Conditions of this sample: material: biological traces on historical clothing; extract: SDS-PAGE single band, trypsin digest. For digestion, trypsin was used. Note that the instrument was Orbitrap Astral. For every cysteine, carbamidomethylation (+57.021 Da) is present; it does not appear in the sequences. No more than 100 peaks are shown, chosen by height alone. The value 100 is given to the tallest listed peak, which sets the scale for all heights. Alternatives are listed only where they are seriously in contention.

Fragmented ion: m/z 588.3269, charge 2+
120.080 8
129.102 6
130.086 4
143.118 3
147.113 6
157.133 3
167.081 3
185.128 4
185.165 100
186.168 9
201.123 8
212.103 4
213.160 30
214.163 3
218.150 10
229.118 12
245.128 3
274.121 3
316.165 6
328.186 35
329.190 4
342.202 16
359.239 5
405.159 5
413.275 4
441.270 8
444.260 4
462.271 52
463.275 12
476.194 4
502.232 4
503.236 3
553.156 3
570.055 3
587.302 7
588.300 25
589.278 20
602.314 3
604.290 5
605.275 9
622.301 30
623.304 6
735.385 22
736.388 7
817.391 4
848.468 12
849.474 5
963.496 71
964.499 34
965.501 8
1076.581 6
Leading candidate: VIDLLCPFAK, probability 99%
Chemical formula: C55H90N12O14S | Monoisotopic mass: 1174.6420 Da | Mass error: -2.4 ppm
Labelled peaks: 185.165: a2, 963.496: y8, 462.271: y4, 328.186: b3, 964.499: y8 M+1, 622.301: y5, 213.160: b2, 735.385: y6, 342.202: int(IDL), 848.468: y7, 463.275: y4 M+1, 229.118: int(ID), 218.150: y2, 186.168: a2 M+1, 605.275: y5-17, 441.270: b4, 201.123: y2-17, 120.080: imm. F, 965.501: y8 M+2, 736.388: y6 M+1, 147.113: y1, 623.304: y5 M+1, 1076.581: y9, 316.165: int(PFA), 129.102: y1-18, 849.474: y7 M+1, 405.159: int(CPF), 476.194: int(CPFA), 329.190: b3 M+1, 444.260: y4-18, 130.086: y1-17, 502.232: int(DLLC), 413.275: a4, 214.163: b2 M+1, 245.128: int(PF), 274.121: int(LC)